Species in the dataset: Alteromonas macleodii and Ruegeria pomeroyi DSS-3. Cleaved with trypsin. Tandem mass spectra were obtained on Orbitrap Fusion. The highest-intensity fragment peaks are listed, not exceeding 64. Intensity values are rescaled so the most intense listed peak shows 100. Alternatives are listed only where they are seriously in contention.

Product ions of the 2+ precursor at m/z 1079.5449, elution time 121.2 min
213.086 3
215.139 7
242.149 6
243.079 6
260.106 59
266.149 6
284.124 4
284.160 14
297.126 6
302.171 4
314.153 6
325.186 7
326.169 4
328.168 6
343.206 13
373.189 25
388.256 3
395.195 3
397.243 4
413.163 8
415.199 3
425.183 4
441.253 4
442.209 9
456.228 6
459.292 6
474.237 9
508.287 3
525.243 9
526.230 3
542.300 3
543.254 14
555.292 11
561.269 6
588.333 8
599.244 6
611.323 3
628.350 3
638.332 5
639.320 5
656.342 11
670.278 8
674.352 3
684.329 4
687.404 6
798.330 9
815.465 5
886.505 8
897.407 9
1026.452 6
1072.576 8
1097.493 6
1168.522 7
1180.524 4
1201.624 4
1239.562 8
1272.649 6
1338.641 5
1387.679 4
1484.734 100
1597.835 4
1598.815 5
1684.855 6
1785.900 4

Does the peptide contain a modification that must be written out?
Modifications to report: none.

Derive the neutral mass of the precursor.
2157.075 Da, where the mass equals 2 times (m/z − 1.00728).

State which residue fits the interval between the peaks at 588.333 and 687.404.
Measured gap 99.071 versus residue mass 99.068: a match to valine (V).

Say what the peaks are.
int PD: 213.086
int LT: 215.139
int QL: 242.149
b2-NH3: 243.079
b2: 260.106
int PDA: 284.124
int LTS-H2O: 284.160
int LTS: 302.171
int IPD: 326.169
b3: 373.189
y4: 388.256
int PDAE: 413.163
b4-H2O: 456.228
y5: 459.292
b4: 474.237
b5-H2O: 543.254
b5: 561.269
y6: 588.333
int PDAEW: 599.244
b6-H2O: 656.342
int PDAEWA: 670.278
b6: 674.352
y7: 687.404
y8: 815.465
y9: 886.505
y10: 1072.576
y11: 1201.624
y12: 1272.649
y13: 1387.679
y14: 1484.734
y15: 1597.835
y16: 1684.855
y17: 1785.900

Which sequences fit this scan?
1. MQLTSIPDAEWAQVEAAAVK, 99%

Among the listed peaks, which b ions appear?
b2, b3, b4, b5 and b6.

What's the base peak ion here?
The m/z 1484.734 peak is y14, meaning the last 14 residues (PDAEWAQVEAAAVK), charge 1+.